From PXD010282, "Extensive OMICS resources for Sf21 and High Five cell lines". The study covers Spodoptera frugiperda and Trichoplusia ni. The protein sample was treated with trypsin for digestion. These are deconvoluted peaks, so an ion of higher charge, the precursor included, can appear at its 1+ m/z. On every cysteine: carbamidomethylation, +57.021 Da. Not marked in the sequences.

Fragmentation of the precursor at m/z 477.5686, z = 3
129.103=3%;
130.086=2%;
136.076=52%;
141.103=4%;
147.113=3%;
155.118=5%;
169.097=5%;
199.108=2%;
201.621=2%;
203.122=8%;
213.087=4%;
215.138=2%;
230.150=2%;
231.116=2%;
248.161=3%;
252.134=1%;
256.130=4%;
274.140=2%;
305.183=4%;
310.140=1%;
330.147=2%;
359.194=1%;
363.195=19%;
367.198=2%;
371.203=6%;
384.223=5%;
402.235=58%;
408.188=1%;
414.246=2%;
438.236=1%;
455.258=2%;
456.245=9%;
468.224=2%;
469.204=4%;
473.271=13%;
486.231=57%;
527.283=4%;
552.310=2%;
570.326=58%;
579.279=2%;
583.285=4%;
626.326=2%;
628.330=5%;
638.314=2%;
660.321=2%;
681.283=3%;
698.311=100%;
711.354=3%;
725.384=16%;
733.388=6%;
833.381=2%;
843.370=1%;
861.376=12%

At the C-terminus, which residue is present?
K, lysine.

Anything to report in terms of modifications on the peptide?
None.

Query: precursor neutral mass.
Taking the proton mass 1.00728 off the m/z and then multiplying by 3 gives 1429.684 Da.

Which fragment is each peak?
m/z 147.113: y1 +K
m/z 248.161: y2 +T
m/z 305.183: y3 +G
m/z 402.235: y4 +P
m/z 201.621: y4 2+
m/z 473.271: y5 +A
m/z 570.326: y6 +P
m/z 733.388: y7 +Y
m/z 367.198: y7 2+
m/z 371.203: b3 +RVD
m/z 486.231: b4 +D
m/z 583.285: b5 +P
m/z 698.311: b6 +D
m/z 861.376: b7 +Y
m/z 129.103: y1-H2O
m/z 130.086: y1-NH3
m/z 230.150: y2-H2O
m/z 384.223: y4-H2O
m/z 455.258: y5-H2O
m/z 456.245: y5-NH3
m/z 552.310: y6-H2O
m/z 468.224: b4-H2O
m/z 469.204: b4-NH3
m/z 681.283: b6-NH3
m/z 843.370: b7-H2O
m/z 833.381: a7
m/z 141.103: internal PA-CO
m/z 169.097: internal PA
m/z 213.087: internal DP
m/z 256.130: internal PGT
m/z 136.076: imm. Y

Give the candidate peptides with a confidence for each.
RVDDPDYPAPGTK (prob. 99%)

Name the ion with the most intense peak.
m/z 698.311 corresponds to b6, i.e. the first 6 residues (RVDDPD), charge 1+.

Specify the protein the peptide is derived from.
Endoribonuclease Dicer (LOC113498214, A0A7E5W011, Trichoplusia ni), residues 1097 to 1109; the same sequence is also encoded elsewhere (other genes: 1).